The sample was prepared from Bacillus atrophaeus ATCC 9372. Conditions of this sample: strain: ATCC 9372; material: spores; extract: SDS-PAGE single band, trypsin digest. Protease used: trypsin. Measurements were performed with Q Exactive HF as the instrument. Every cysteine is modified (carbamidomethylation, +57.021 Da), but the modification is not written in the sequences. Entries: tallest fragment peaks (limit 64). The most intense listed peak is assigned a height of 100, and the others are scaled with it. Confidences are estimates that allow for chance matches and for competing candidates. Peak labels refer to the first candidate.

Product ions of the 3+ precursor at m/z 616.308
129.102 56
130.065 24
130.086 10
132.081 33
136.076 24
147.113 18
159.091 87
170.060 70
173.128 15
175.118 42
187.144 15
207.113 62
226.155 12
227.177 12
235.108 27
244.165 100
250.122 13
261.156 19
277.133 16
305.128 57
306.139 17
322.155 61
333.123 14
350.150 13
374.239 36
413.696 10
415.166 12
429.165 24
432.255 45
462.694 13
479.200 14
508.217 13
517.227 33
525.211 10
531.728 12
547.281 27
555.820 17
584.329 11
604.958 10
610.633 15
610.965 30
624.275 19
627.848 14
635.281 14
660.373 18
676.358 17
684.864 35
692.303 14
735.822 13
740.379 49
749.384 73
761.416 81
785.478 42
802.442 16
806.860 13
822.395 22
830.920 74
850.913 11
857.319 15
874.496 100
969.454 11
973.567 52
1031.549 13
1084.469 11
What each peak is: imm. Y (136.076) | imm. W (159.091) | y(1)+ (175.118) | a(2)+ (322.155) | b(2)+ (350.150) | b(7)-NH3++ (429.165) | y(3)+ (432.255) | b(3)+ (479.200) | y(4)+ (547.281) | y(9)++ (555.820) | y(10)++ (584.329) | precursor-NH3+++ (610.633) | precursor-NH3+++ isotope (610.965) | y(11)++ (627.848) | y(5)+ (660.373) | y(12)-NH3++ (676.358) | y(12)++ (684.864) | y(13)-H2O++ (740.379) | y(13)++ (749.384) | y(6)+ (761.416) | y(14)-NH3++ (822.395) | y(14)++ (830.920) | b(7)-NH3+ (857.319) | y(7)+ (874.496) | y(8)+ (973.567)
Likeliest peptide: WYENSGHVITLDKER (99%)
Calculated monoisotopic mass: 1845.9010 Da; Intensity explained: 51%; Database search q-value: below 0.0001; Organism: Bacillus atrophaeus; Measured neutral mass: 1845.902 Da; Order taken from the database: K13-E14